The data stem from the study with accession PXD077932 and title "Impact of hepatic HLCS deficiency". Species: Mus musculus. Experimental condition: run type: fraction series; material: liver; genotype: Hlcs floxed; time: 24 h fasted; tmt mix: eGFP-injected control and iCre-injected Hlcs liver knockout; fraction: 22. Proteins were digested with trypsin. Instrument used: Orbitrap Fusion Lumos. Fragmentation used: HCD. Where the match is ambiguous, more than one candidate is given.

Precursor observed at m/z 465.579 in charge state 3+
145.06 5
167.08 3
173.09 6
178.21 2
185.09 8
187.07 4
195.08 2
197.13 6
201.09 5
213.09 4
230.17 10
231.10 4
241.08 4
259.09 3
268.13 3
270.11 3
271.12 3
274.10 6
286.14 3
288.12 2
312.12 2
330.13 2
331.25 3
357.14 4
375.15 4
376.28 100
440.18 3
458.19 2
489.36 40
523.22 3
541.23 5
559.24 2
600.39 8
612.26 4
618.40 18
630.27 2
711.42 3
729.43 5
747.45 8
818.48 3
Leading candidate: SGETTTAEEIK[TMT6plex] (confidence 0.99)
Calculated mass: 1393.7139 Da
Matched intensity: 83%
Cleavages seen: 8 of 10
Taxon: Mus musculus
Residues whose order the peaks leave open: S1-G2
Annotation:
145.06 5 b2
167.08 3 none
173.09 6 internal TA
178.21 2 none
185.09 8 none
187.07 4 internal GE
195.08 2 none
197.13 6 none
201.09 5 internal AE
213.09 4 internal ET-H2O
230.17 10 whole tag
231.10 4 internal ET
241.08 4 internal EE-H2O
259.09 3 internal EE
268.13 3 none
270.11 3 internal GET-H2O
271.12 3 none
274.10 6 b3
286.14 3 none
288.12 2 internal GET
312.12 2 internal AEE-H2O
330.13 2 internal AEE
331.25 3 none
357.14 4 b4-H2O
375.15 4 b4
376.28 100 y1
440.18 3 none
458.19 2 b5-H2O
489.36 40 y2
523.22 3 none
541.23 5 none
559.24 2 b6-H2O
600.39 8 y3-H2O
612.26 4 none
618.40 18 y3
630.27 2 b7-H2O
711.42 3 none
729.43 5 y4-H2O
747.45 8 y4
818.48 3 y5